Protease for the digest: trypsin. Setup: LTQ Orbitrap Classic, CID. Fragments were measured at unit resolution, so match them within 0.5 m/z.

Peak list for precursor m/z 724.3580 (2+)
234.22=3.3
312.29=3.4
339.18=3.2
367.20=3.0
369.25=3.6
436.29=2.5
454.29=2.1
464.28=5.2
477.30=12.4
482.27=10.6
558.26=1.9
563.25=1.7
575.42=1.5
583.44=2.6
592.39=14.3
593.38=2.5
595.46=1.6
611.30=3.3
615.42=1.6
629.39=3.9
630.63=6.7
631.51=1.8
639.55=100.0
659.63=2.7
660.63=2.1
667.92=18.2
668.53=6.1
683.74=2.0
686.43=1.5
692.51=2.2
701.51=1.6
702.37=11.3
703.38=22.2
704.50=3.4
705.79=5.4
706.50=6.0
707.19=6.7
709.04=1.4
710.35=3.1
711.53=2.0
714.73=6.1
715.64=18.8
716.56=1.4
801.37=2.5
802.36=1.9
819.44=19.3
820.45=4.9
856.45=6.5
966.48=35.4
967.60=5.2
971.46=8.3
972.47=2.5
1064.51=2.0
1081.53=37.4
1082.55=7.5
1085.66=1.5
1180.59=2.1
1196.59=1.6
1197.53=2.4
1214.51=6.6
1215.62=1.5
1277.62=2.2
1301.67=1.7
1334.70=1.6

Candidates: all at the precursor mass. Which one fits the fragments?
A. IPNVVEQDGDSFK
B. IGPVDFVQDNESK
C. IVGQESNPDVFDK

Result: B, IGPVDFVQDNESK.

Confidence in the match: 99%
Identified fragments:
234.22  y2
339.18  a4
367.20  b4
454.29  a5
464.28  b5-H2O
477.30  y4
482.27  b5
592.39  y5
593.38  y5 13C
611.30  b6-H2O
629.39  b6
639.55  y11²⁺
667.92  y12²⁺
702.37  y6-H2O
703.38  y6-NH3
704.50  y6-NH3 13C
710.35  b7-H2O
715.64  precursor-H2O²⁺
801.37  y7-H2O
819.44  y7
820.45  y7 13C
856.45  b8
966.48  y8
967.60  y8 13C
971.46  b9
972.47  b9 13C
1064.51  y9-NH3
1081.53  y9
1082.55  y9 13C
1180.59  y10
1196.59  b11-H2O
1197.53  b11-NH3
1214.51  b11
1215.62  b11 13C
1277.62  y11
1301.67  b12